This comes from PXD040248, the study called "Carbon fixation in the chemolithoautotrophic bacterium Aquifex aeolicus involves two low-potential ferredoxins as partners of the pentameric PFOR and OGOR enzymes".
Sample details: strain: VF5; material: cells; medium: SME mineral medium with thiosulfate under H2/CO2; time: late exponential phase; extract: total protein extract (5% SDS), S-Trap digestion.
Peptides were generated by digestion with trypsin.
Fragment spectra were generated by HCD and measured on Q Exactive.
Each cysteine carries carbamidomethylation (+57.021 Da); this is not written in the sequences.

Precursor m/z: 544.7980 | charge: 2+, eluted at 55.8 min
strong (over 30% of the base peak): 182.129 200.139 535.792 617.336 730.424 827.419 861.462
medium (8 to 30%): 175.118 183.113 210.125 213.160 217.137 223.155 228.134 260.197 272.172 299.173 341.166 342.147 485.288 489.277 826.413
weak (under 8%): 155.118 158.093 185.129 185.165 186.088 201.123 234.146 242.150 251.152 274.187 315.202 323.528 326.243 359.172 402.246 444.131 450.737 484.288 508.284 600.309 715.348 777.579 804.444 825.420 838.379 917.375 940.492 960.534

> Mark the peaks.
- y1, 175.118
- y3, 402.246
- y4, 489.277
- y5, 617.336
- y6, 730.424
- y7, 861.462
- y8, 960.534
- b2, 228.134
- b3, 359.172
- b5, 600.309
- y1-NH3, 158.093
- b2-H2O, 210.125
- b3-H2O, 341.166
- b3-NH3, 342.147
- a2, 200.139
- parent-H2O++, 535.792
- internal IQ, 242.150

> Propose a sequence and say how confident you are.
QVMIQSNLR
Probability correct: 99%

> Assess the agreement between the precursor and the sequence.
That is an error of +0.6 ppm, since the calculated m/z is 544.7977.

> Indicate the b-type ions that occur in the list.
b2, b3 and b5.

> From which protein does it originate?
RNA polymerase sigma factor SigA (rpoD, O67464), residues 340 to 348.